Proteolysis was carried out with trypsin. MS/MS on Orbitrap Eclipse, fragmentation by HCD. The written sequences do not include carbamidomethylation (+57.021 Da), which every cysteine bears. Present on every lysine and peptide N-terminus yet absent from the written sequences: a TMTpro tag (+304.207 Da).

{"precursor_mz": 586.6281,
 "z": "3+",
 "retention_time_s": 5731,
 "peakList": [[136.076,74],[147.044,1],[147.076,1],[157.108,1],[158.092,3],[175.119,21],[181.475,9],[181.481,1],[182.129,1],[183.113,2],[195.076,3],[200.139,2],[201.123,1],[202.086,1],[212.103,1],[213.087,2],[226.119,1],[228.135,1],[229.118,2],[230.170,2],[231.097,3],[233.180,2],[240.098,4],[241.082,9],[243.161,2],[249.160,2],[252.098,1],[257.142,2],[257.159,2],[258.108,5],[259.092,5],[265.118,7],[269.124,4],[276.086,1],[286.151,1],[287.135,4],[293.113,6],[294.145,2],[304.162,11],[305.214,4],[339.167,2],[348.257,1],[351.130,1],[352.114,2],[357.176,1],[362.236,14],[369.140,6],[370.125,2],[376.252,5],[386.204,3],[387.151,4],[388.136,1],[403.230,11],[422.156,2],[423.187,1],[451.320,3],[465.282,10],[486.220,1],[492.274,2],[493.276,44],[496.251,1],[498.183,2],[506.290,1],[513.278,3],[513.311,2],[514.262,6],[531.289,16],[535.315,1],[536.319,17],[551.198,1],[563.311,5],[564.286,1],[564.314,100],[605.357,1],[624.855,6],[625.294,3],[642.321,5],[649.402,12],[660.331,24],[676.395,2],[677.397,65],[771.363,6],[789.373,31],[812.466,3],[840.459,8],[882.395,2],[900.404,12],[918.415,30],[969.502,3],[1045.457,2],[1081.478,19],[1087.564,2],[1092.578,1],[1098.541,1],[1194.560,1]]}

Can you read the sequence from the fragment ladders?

Neutral precursor mass: 1756.862 Da, from m/z 586.6281 at charge 3+.

y ions read from the C-terminal end; the starting point is water plus a proton (19.018):
y1 175.119: +156.101 = R
y2 304.162: +129.043 = E
y3 403.230: +99.068 = V
y4 531.289: +128.059 = Q
y5 660.331: +129.042 = E
y6 789.373: +129.042 = E
y7 918.415: +129.042 = E
y8 1081.478: +163.063 = Y
y9 1194.560: +113.082 = L/I
End of the y ladder to MH+: 563.31 = a gap consistent with C(+57.02) + V, or M + Q, after taking off the terminal +304.21

b ions in order from the N-terminus, measured from a proton (1.007):
b1 362.236: +361.229 = G with the terminal +304.21
b2 493.276: +131.040 = M
b3 564.314: +71.038 = A
b4 677.397: +113.083 = L/I
b5 840.459: +163.062 = Y
b6 969.502: +129.043 = E
b7 1098.541: +129.039 = E

The assignment is GMALYEEEQVER, and calculation gives its mass as 1756.863 Da. Telling L from I takes more than these masses.

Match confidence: 99%
Annotated peaks: 136.076 = Y immonium, 157.108 = y1-H2O+, 158.092 = y1-NH3+, 175.119 = y1+, 200.139 = int. QV-CO, 201.123 = int. VE-CO, 228.135 = int. QV, 229.118 = int. VE, 231.097 = int. EE-CO, 240.098 = int. EQ-H2O, 241.082 = int. EE-H2O, 257.142 = y4-H2O++, 258.108 = int. EQ, 259.092 = int. EE, 265.118 = int. YE-CO, 286.151 = y2-H2O+, 287.135 = y2-NH3+, 293.113 = int. YE, 304.162 = y2+, 305.214 = cleaved tag, 339.167 = int. EQV-H2O, 357.176 = int. EQV, 362.236 = b1+, 369.140 = int. EEQ-H2O, 370.125 = int. EEE-H2O, 386.204 = y3-NH3+, 387.151 = int. EEQ, 388.136 = int. EEE, 403.230 = y3+, 422.156 = int. YEE, 465.282 = a2+, 486.220 = int. EEQV, 493.276 = b2+, 513.278 = y4-H2O+, 514.262 = y4-NH3+, 531.289 = y4+, 536.319 = a3+, 551.198 = int. YEEE, 564.314 = b3+, 642.321 = y5-H2O+, 649.402 = a4+, 660.331 = y5+, 677.397 = b4+, 771.363 = y6-H2O+, 789.373 = y6+, 812.466 = a5+, 840.459 = b5+, 900.404 = y7-H2O+, 918.415 = y7+, 969.502 = b6+, 1081.478 = y8+, 1098.541 = b7+, 1194.560 = y9+